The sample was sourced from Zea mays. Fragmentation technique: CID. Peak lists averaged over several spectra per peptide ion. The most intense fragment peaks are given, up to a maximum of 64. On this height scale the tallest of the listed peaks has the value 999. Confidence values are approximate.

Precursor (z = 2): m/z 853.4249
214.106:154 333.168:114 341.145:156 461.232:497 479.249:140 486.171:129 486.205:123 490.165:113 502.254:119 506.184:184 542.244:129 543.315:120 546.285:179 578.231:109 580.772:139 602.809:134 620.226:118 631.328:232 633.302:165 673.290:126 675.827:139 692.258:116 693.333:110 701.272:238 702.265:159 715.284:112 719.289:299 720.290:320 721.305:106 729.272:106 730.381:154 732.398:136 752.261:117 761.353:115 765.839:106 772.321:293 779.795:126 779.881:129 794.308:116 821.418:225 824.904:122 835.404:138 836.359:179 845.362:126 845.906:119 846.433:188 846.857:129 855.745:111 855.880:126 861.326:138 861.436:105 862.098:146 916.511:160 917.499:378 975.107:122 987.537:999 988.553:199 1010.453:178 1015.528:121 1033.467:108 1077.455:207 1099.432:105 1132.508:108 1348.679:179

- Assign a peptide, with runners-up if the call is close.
  ESAAM(ox)NVASVVGIQADK (prob. 99%)

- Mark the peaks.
  333.168: y3 | 341.145: b4-H2O | 461.232: y4 | 506.184: b5 | 620.226: b6 | 631.328: y6 | 701.272: b7-H2O | 702.265: b7-NH3 | 719.289: b7 | 730.381: y7 | 772.321: b8-H2O | 779.881: y16-H2O++ | 821.418: precursor-CH4SO++ | 916.511: y9 | 987.537: y10 | 988.553: y10 isotope | 1132.508: b12

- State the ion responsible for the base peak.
  m/z 987.537 is y10: the last 10 residues (ASVVGIQADK), charge 1+.